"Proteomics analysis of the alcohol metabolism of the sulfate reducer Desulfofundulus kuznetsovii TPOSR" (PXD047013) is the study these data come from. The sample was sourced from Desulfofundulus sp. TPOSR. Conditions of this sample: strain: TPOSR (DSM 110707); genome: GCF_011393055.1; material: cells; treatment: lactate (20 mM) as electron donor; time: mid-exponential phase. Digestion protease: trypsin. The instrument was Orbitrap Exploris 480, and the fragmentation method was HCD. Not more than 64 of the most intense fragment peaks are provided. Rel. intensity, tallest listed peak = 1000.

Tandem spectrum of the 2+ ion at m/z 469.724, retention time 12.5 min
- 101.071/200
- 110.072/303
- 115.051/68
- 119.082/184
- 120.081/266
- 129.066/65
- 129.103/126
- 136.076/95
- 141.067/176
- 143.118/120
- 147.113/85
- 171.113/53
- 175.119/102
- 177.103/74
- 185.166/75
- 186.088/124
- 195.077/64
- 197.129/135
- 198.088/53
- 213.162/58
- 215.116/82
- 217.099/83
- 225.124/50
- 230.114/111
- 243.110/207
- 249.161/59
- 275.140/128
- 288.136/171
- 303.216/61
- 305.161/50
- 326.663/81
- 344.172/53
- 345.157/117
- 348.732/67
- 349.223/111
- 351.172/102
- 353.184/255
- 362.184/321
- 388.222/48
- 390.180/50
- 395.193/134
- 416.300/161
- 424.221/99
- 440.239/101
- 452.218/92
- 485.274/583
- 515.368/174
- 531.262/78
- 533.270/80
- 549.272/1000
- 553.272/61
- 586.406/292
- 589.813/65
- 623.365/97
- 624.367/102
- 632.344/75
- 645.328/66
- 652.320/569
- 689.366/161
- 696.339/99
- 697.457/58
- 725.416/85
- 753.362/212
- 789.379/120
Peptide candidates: {"GGAGFPTGM(+15.99)K": "99%"}
Chemical formula: C40H63N11O13S | Explained intensity: 42% | Measured neutral mass: 937.433 Da | Order not fixed by the main ion series: G8-M9
Fragment ions:
- 115.051: b(2)
- 120.081: Imm-F
- 129.103: y(1)-H2O
- 147.113: y(1)
- 186.088: b(3)
- 215.116: a(4)
- 243.110: b(4)
- 275.140: y(5)++
- 351.172: y(3)
- 362.184: a(5)
- 388.222: y(4)-CH4SO
- 390.180: b(5)
- 452.218: y(4)
- 485.274: y(5)-CH4SO
- 531.262: y(5)-H2O
- 549.272: y(5)
- 632.344: y(6)-CH4SO
- 689.366: y(7)-CH4SO
- 696.339: y(6)
- 753.362: y(7)